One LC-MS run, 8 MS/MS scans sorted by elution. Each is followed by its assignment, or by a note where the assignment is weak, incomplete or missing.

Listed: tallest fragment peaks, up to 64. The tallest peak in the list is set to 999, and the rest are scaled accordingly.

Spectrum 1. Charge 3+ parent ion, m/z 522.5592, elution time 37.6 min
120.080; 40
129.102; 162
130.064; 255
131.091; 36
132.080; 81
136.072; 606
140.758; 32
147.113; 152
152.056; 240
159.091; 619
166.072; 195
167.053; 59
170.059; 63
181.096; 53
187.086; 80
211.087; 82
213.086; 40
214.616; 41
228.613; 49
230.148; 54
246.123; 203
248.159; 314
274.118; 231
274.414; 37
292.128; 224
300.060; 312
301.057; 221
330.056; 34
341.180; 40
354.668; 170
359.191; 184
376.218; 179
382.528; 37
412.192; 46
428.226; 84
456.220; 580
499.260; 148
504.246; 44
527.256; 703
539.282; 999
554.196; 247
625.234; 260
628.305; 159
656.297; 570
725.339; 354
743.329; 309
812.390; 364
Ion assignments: 147.113 y1+ +K, 248.159 y2+ +T, 376.218 y3+ +Q, 539.282 y4+ +Y, 812.390 y6+ +SW, 554.196 b4+, 625.234 b5+ +A, 129.102 y1-H2O+, 230.148 y2-H2O+, 359.191 y3-NH3+, 354.668 y5-NH3++, 456.220 b4-H3PO4+, 228.613 b4-H3PO4++, 527.256 b5-H3PO4+, 656.297 b6-H3PO4+, 743.329 b7-H3PO4+, 246.123 internal SW-CO, 274.118 internal SW, 292.128 internal YQ, 159.091 imm. W
Putative IDs: {"S(+79.97)RTEAESWYQTK": "65%", "SRT(+79.97)EAESWYQTK": "35%"}
The fragments leave the site open.

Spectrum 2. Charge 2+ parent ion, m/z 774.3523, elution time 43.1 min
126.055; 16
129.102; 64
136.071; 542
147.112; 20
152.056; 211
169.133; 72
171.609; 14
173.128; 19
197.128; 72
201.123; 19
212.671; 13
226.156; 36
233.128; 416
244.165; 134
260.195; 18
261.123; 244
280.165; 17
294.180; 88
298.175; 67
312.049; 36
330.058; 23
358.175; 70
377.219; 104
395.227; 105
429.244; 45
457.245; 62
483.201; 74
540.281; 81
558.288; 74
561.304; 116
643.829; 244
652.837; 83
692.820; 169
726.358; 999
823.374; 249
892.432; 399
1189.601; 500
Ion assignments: 147.112 y1+ +K, 244.165 y2+ +P, 726.358 y6+, 692.820 y12++, 261.123 b2+ +YP, 358.175 b3+ +P, 457.245 b4+ +V, 558.288 b5+ +T, 129.102 y1-H2O+, 226.156 y2-H2O+, 892.432 y8-H3PO4+, 1189.601 y11-H3PO4+, 643.829 y12-H3PO4++, 540.281 b5-H2O+, 233.128 a2+, 169.133 internal PV-CO, 173.128 internal VT-CO, 197.128 internal PV, 201.123 internal VT, 280.165 internal PVT-H2O, 294.180 internal PPV, 298.175 internal PVT, 395.227 internal PPVT, 483.201 internal PPC(+57.02)Q
Putative IDs: {"YPPVTPS(+79.97)PPC(+57.02)QPK": "98%"}

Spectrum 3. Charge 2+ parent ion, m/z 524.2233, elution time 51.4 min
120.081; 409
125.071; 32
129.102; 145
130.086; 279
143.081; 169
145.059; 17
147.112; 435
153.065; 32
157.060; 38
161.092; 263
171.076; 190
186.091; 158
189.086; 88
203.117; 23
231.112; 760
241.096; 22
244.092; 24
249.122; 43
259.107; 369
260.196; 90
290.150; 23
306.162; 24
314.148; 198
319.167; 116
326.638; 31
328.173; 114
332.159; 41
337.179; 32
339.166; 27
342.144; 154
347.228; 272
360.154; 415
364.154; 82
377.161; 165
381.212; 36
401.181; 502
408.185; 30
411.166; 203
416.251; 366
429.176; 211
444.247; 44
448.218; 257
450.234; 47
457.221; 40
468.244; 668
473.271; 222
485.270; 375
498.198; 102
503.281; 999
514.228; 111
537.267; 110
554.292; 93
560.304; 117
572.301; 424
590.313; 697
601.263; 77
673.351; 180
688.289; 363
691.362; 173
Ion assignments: 147.112 y1+ +K, 260.196 y2+ +I, 347.228 y3+ +S, 514.228 y4+ +S(+79.97), 601.263 y5+ +S, 688.289 y6+ +S, 259.107 b2+ +(-17.03)-QF, 360.154 b3+ +T, 129.102 y1-H2O+, 130.086 y1-NH3+, 416.251 y4-H3PO4+, 503.281 y5-H3PO4+, 590.313 y6-H3PO4+, 691.362 y7-H3PO4+, 241.096 b2-H2O+, 342.144 b3-H2O+, 429.176 b4-H2O+, 231.112 a2+, 332.159 a3+, 161.092 internal TS-CO, 171.076 internal TS-H2O, 189.086 internal TS, 249.122 internal FT, 120.081 imm. F
Putative IDs: {"(-17.03)-QFTSSS(+79.97)SIK": "95%"}

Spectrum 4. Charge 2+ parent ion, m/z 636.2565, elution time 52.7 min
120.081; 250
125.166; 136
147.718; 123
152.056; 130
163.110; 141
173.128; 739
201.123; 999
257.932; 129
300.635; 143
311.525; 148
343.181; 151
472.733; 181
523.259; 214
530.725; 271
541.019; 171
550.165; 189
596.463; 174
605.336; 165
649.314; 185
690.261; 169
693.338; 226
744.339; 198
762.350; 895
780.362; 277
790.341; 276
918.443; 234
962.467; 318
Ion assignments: 523.259 y5+, 690.261 y6+ +S(+79.97), 693.338 y7-H3PO4+, 780.362 y8-H3PO4+, 530.725 y10-H3PO4++, 120.081 imm. F
Putative IDs: {"IS(+79.97)ISTS(+79.97)GGSFR": "45%", "ISIS(+79.97)TS(+79.97)GGSFR": "30%", "IS(+79.97)ISTSGGS(+79.97)FR": "5%"}
The fragments leave the site open.

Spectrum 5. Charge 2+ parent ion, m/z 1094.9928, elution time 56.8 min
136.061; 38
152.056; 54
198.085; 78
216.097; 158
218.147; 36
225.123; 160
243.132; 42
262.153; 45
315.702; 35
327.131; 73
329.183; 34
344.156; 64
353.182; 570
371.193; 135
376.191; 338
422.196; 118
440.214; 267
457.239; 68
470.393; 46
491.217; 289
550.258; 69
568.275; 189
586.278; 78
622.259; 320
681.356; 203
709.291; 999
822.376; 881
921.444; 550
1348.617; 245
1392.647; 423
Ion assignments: 262.153 y2+ +SR, 376.191 y3+ +N, 491.217 y4+ +D, 622.259 y5+ +M, 709.291 y6+ +S, 822.376 y7+ +L, 921.444 y8+ +V, 243.132 b2+ +EL, 371.193 b3+ +Q, 586.278 b5+ +SQ, 1392.647 y13-H3PO4+, 225.123 b2-H2O+, 353.182 b3-H2O+, 440.214 b4-H2O+, 568.275 b5-H2O+, 681.356 b6-H2O+, 198.085 internal QS-H2O, 216.097 internal QS, 329.183 internal LQS, 344.156 internal QSQ, 457.239 internal LQSQ
Putative IDs: {"ELQSQISDT(+79.97)SVVLSMDNSR": "40%", "ELQSQISDTS(+79.97)VVLSMDNSR": "40%", "ELQSQIS(+79.97)DTSVVLSMDNSR": "20%"}
The fragments leave the site open.

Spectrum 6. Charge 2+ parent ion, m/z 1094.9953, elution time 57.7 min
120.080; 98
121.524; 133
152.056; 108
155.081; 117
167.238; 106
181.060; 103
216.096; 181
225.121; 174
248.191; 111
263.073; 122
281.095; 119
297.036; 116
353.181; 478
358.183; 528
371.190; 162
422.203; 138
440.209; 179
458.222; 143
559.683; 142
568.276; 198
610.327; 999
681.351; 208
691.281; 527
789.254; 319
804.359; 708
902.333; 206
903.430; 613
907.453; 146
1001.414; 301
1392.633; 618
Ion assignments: 789.254 y6+, 902.333 y7+ +L, 1001.414 y8+ +V, 371.190 b3+ +ELQ, 458.222 b4+ +S, 358.183 y3-H3PO4+, 691.281 y6-H3PO4+, 804.359 y7-H3PO4+, 903.430 y8-H3PO4+, 1392.633 y13-H3PO4+, 225.121 b2-H2O+, 353.181 b3-H2O+, 440.209 b4-H2O+, 568.276 b5-H2O+, 681.351 b6-H2O+, 216.096 internal QS
Putative IDs: {"ELQSQISDTSVVLSMDNS(+79.97)R": "90%"}

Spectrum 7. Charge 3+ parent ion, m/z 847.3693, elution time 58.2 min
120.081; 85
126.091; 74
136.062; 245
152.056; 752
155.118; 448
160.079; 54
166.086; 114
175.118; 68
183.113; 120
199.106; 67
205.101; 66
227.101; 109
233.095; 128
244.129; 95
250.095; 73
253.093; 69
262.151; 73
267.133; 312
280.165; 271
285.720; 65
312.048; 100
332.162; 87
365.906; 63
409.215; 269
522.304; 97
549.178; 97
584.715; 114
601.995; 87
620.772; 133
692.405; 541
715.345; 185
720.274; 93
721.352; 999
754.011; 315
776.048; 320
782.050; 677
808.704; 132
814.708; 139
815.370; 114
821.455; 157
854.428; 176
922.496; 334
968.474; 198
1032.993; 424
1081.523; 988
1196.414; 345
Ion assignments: 175.118 y1+ +R, 262.151 y2+ +S, 409.215 y3+ +F, 522.304 y4+ +L, 692.405 y6+ +GL, 821.455 y7+ +E, 922.496 y8+ +T, 754.011 y19+++, 854.428 y15-H3PO4++, 968.474 y17-H3PO4++, 1032.993 y18-H3PO4++, 1081.523 y19-H3PO4++, 183.113 b2-H3PO4+, 280.165 b3-H3PO4+, 253.093 a2+, 814.708 parent-H3PO4+++, 120.081 imm. F
Putative IDs: {"S(+79.97)LPELDRDKS(+79.97)DSDTEGLLFSR": "55%", "S(+79.97)LPELDRDKSDS(+79.97)DTEGLLFSR": "45%"}
The fragments leave the site open.

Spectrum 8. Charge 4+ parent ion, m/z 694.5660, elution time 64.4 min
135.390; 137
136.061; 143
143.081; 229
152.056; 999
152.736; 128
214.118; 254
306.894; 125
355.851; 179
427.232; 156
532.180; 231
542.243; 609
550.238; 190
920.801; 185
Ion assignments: 542.243 y9++, 143.081 b2+ +AA, 214.118 b3+ +A, 427.232 b6+ +AAA
Putative IDs: {"AAAAAAAATM(+15.99)ALAAPSS(+79.97)PTPES(+79.97)PTMLTK": "20%", "AAAAAAAATM(+15.99)ALAAPSS(+79.97)PTPESPTMLT(+79.97)K": "5%", "AAAAAAAATM(+15.99)ALAAPS(+79.97)SPTPES(+79.97)PTMLTK": "5%"}
The fragments leave the site open.

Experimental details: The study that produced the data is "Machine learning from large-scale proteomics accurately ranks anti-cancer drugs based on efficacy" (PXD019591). Sample: Homo sapiens. Conditions of this sample: material: cancer cell line. The peptides come from proteins digested with trypsin. Recorded on Q Exactive Plus.